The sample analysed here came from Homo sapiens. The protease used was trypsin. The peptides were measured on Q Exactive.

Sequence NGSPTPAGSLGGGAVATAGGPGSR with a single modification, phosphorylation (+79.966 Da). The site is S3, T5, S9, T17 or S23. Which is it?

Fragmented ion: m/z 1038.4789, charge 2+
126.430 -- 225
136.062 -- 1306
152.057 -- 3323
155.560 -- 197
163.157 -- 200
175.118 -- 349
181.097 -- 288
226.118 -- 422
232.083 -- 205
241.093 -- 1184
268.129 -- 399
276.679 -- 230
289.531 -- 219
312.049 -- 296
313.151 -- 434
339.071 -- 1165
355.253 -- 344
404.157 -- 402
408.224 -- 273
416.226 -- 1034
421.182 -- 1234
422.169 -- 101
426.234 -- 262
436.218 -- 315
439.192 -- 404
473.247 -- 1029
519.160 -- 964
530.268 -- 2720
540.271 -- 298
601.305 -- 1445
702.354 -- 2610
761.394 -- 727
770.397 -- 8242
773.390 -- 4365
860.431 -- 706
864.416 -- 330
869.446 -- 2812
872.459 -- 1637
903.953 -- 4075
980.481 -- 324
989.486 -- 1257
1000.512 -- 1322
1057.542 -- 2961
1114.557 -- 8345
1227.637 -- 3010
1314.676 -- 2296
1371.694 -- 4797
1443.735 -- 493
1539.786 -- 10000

S3 carries the modification: NGS(ph)PTPAGSLGGGAVATAGGPGSR. Ion evidence (b3 at 339.071 and y21^2 at 869.446) fits S3, not T5. S3 accounts for y19^2 at 770.397, y17 at 1371.694 and y19 at 1539.786, which S9 cannot do. Agreement with y19^2 at 770.397, y14 at 1114.557 and y19 at 1539.786 is found for S3 but not for T17.

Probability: 0.99
Matched peaks:
175.12 → y1
226.12 → internal PAG
241.09 → b3-98
313.15 → internal PAGS
339.07 → b3
416.23 → y4
426.23 → internal PAGSL
439.19 → b5-98
473.25 → y5
519.16 → b5-18
530.27 → y6
601.31 → y7
702.35 → y8
761.39 → y19-18^2
770.40 → y19^2
773.39 → y9
864.42 → b10-98
869.45 → y21^2
872.46 → y10
903.95 → y22-98^2
989.49 → precursor-98^2
1000.51 → y12
1057.54 → y13
1114.56 → y14
1227.64 → y15
1314.68 → y16
1371.69 → y17
1539.79 → y19